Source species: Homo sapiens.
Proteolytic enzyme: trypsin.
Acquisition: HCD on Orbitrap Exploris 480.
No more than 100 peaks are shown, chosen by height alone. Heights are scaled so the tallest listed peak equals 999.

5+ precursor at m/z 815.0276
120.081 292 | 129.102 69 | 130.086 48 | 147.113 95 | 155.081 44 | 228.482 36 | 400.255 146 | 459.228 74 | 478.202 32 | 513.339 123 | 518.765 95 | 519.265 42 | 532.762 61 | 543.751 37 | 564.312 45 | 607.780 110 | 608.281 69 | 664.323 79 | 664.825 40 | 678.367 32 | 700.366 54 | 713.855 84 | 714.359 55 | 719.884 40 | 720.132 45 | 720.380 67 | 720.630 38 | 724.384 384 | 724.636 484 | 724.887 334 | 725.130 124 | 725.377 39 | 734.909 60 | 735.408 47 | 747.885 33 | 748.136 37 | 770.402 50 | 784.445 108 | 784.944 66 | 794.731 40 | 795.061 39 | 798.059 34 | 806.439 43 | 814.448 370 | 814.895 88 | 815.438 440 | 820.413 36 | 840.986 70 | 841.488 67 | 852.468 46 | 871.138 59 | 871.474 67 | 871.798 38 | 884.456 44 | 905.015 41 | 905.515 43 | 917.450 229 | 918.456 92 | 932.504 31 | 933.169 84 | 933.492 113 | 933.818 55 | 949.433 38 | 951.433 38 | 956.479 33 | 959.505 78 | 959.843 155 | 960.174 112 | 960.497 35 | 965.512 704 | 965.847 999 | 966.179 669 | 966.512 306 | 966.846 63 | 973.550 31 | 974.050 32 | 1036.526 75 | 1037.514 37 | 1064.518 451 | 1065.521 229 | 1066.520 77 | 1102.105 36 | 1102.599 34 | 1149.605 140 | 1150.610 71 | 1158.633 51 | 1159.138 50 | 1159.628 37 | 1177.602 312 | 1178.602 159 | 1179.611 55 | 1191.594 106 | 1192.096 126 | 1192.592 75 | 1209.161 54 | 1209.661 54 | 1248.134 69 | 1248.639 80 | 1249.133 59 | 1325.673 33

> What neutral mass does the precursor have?
4070.102 Da = 5 × (m/z − 1.00728).

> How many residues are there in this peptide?
It contains 38 residues.

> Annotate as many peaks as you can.
* 120.081 = Imm-F
* 129.102 = y1-H2O
* 130.086 = y1-NH3
* 147.113 = y1
* 155.081 = internal PG
* 400.255 = y4
* 459.228 = b9++
* 478.202 = internal PGEGH
* 513.339 = y5
* 532.762 = b10++
* 564.312 = y11++
* 678.367 = y13++
* 734.909 = y14++
* 735.408 = y14++ isotope
* 784.445 = y15++
* 784.944 = y15++ isotope
* 806.439 = y22+++
* 840.986 = y16++
* 841.488 = y16++ isotope
* 871.138 = y24+++
* 871.474 = y24+++ isotope
* 905.015 = y17++
* 905.515 = y17++ isotope
* 917.450 = b9
* 918.456 = b9 isotope
* 933.169 = y26+++
* 965.512 = y27+++
* 965.847 = y27+++ isotope
* 966.179 = y27+++ 2nd isotope
* 966.512 = y27+++ 3rd isotope
* 973.550 = y18++
* 974.050 = y18++ isotope
* 1036.526 = a10
* 1064.518 = b10
* 1065.521 = b10 isotope
* 1066.520 = b10 2nd isotope
* 1102.105 = y20++
* 1102.599 = y20++ isotope
* 1149.605 = a11
* 1150.610 = a11 isotope
* 1158.633 = y21++
* 1159.138 = y21++ isotope
* 1177.602 = b11
* 1178.602 = b11 isotope
* 1179.611 = b11 2nd isotope
* 1209.161 = y22++
* 1209.661 = y22++ isotope

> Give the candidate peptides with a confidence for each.
LSTGREAVCFIPGEGHTLQEHQIVLVEGGRTQDLPGVK
Assignment confidence: very strong

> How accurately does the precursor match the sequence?
The expected m/z is 815.0274, making the error +0.2 ppm.

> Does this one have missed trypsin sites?
The count is 2, after R5 and R30.